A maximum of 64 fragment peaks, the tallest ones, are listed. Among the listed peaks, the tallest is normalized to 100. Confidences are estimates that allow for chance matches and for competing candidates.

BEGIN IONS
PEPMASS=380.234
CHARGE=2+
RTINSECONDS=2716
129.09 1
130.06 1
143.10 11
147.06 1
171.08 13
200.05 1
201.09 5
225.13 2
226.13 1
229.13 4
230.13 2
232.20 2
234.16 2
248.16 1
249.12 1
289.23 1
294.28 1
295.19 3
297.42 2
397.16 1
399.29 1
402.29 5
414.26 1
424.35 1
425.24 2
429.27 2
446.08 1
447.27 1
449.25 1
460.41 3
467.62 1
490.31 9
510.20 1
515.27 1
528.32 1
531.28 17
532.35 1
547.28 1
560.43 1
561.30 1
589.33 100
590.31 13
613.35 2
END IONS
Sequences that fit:
  AVVEITK 95%
Elemental formula: C34H62N8O11 | Bond coverage: 2 of 6 | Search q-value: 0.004 | From protein: Thioredoxin (B9G79_17435, A0A1Z3NCM7) | Taxon: Bdellovibrio bacteriovorus | Measured neutral mass: 758.453 Da
Annotation: {"y(4)": 490.31, "y(5)": 589.33, "y(5)++": 295.19, "b(2)": 171.08, "a(2)": 143.10, "y(5) iso1": 590.31}

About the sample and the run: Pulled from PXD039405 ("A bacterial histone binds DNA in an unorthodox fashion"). Sample conditions: organism: Bdellovibrio bacteriovorus; material: cells; extract: sucrose gradient top fraction (soluble cytosolic proteins); method: LTQ Orbitrap Velos, CID, 120 min stepped gradient. Digestion was done with trypsin. Fragmentation: CID. The fragment scans are low resolution (about ±0.5 m/z).